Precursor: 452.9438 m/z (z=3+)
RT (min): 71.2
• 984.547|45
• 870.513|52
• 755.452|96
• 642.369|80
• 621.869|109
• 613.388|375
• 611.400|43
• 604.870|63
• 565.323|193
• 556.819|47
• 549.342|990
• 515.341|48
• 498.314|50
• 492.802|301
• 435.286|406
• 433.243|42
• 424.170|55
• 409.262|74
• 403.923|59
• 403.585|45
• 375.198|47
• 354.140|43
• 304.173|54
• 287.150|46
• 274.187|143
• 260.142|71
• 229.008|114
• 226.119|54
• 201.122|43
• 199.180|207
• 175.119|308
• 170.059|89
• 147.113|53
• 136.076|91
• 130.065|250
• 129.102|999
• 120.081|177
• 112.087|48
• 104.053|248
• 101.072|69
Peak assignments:
175.12  y1 +R
515.34  y4 +AIR
435.29  y7²⁺ +QLI
492.80  y8²⁺ +D
549.34  y9²⁺ +I
613.39  y10²⁺ +K
409.26  y10³⁺
260.14  b2 +MK
498.31  y4-NH3
611.40  y5-NH3
604.87  y10-NH3²⁺
101.07  immonium Q
104.05  immonium M
112.09  immonium R-NH3
Match: MKIDQLIAIRR - confident
Molecular formula: C59H109N19O15S | Theoretical neutral mass: 1355.8071 Da | Precursor mass error: +1.8 ppm | Bond coverage: 6 of 10 | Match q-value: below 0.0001 | Protein match: N-acetyldiaminopimelate deacetylase (BATR1942_04860, A0ABM5LVN0) | Organism: Bacillus atrophaeus

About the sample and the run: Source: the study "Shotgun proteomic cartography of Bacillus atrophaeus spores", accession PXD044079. The sample is from Bacillus atrophaeus ATCC 9372. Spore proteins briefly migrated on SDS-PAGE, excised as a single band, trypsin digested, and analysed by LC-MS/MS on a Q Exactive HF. Recorded for this sample: strain: ATCC 9372; material: spores; extract: SDS-PAGE single band, trypsin digest. Enzyme used for proteolysis: trypsin. The experiment used Q Exactive HF as its mass spectrometer.